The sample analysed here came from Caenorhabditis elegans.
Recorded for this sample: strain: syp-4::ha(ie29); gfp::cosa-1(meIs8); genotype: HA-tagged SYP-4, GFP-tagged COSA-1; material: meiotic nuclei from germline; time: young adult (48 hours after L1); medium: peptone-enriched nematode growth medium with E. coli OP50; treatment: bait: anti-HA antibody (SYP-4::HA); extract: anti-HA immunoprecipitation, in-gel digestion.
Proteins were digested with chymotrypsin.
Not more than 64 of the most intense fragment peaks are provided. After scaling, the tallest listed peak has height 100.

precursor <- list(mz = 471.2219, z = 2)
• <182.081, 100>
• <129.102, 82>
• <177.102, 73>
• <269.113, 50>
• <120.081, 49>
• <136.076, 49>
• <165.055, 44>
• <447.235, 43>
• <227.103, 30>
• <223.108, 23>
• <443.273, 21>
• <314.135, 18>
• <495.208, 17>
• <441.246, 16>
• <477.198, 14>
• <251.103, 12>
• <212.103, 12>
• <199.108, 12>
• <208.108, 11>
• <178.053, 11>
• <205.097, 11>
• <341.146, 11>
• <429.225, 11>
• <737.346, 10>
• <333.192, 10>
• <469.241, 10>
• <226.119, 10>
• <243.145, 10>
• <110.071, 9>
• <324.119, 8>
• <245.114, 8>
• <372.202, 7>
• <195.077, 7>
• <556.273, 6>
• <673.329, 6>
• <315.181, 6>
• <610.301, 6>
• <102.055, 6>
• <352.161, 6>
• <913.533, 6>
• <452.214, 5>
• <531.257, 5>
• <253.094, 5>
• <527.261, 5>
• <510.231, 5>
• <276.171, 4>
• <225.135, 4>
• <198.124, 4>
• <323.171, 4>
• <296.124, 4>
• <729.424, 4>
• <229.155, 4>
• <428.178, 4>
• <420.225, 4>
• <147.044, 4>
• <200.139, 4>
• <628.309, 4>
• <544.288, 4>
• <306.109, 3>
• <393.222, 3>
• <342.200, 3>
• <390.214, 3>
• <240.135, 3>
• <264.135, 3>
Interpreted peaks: y1+ (182.081), y2+ (269.113), y4+ (495.208), y6+ (737.346), b2+ (205.097), b3+ (333.192), b4+ (447.235), b5+ (544.288), b6+ (673.329), y2-H2O+ (251.103), y4-H2O+ (477.198), b3-H2O+ (315.181), b4-H2O+ (429.225), b5-NH3+ (527.261), b5-NH3++ (264.135), a2+ (177.102), internal PE-CO (199.108), internal NP (212.103), internal PE (227.103), internal KN (243.145), internal FK (276.171), internal PES-H2O (296.124), internal PES (314.135), internal NPE (341.146), internal FKN (390.214), internal NPES (428.178), internal KNPE (469.241), imm E (102.055), imm F (120.081), imm Y (136.076)
Sequences that fit:
  GFKNPESY, probability 99%
Modified residues: none
Formula: C43H60N10O14
Theoretical neutral mass: 940.4290 Da
Mass error: +0.2 ppm
Matched intensity: 63%
Cleavages seen: 6 of 7
Protein: ABC transmembrane type-1 domain-containing protein (haf-3, O17895)
Protein's organism: Caenorhabditis elegans
Precursor neutral mass: 940.429 Da
Order taken from the database: G1-F2